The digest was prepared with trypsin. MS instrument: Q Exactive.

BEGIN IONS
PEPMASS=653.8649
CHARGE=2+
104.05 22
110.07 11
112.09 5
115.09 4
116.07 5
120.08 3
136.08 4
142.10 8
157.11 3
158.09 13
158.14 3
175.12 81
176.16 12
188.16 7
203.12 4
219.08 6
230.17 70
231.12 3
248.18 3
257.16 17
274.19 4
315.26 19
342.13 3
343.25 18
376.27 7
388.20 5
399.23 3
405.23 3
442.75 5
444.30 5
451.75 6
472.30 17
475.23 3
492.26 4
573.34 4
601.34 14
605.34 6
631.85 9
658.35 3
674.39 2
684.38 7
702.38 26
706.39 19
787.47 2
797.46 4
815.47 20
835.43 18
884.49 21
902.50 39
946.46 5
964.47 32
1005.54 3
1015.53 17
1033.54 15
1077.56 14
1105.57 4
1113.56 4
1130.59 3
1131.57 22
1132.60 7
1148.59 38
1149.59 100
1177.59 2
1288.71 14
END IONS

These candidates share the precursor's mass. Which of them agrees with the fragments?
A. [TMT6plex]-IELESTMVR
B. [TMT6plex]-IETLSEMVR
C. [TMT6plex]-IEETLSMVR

Final answer: C, [TMT6plex]-IEETLSMVR. b and y ions matched in the spectrum: 10 for A, 11 for B and 15 for C.

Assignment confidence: near certain, 99%
Fragment matches: 175.12 y1 +R | 274.19 y2 +V | 405.23 y3 +M | 492.26 y4 +S | 605.34 y5 +L | 706.39 y6 +T | 835.43 y7 +E | 964.47 y8 +E | 343.25 b1 +[TMT6plex]-I | 472.30 b2 +E | 601.34 b3 +E | 702.38 b4 +T | 815.47 b5 +L | 902.50 b6 +S | 1033.54 b7 +M | 157.11 y1-H2O | 158.09 y1-NH3 | 257.16 y2-NH3 | 388.20 y3-NH3 | 475.23 y4-NH3 | 946.46 y8-H2O | 684.38 b4-H2O | 797.46 b5-H2O | 884.49 b6-H2O | 1015.53 b7-H2O | 315.26 a1 | 444.30 a2 | 573.34 a3 | 674.39 a4 | 787.47 a5 | 1005.54 a7 | 203.12 internal MV-CO | 219.08 internal SM | 231.12 internal MV | 104.05 imm. M | 112.09 imm. R-NH3 | 230.17 intact tag